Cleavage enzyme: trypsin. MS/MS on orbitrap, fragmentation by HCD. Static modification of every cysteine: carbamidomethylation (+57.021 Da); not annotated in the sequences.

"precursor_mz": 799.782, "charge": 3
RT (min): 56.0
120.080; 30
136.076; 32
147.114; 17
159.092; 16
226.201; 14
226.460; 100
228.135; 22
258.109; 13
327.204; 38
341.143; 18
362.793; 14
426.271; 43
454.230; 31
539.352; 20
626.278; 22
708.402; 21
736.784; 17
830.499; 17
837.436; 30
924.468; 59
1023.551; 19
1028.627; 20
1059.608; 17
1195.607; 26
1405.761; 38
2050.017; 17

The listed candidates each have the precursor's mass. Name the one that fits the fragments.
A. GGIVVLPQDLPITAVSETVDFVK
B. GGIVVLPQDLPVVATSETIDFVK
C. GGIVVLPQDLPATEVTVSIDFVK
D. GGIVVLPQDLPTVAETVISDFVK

The answer is A, GGIVVLPQDLPITAVSETVDFVK. Matched b and y fragment ions: 11 for A, 6 for B, 7 for C and 7 for D.

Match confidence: firm
Matched peaks: y8 924.468 | b5 426.271 | b4 327.204 | y13 1405.761 | y8-NH3^2+ 454.230 | imm F 120.080 | y7 837.436 | y11 1195.607 | b3 228.135 | y6 708.402 | b6 539.352 | y9 1023.551 | int PQD 341.143 | y1 147.114